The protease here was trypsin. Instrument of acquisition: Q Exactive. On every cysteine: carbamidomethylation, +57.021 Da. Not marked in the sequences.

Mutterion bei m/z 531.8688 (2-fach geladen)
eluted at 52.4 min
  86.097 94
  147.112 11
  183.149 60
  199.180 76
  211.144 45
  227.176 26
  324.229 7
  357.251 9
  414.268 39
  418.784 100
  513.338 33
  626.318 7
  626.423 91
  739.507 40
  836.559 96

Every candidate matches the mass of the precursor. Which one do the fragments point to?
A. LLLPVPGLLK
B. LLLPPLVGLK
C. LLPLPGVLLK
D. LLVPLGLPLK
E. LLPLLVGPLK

Candidate E.

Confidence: 99%
Annotation:
86.10  immonium L/I
147.11  y1
183.15  LP-CO internal
199.18  a2
211.14  LP internal
227.18  b2
324.23  b3
357.25  y3
414.27  y4
418.78  y8(2+)
513.34  y5
626.42  y6
739.51  y7
836.56  y8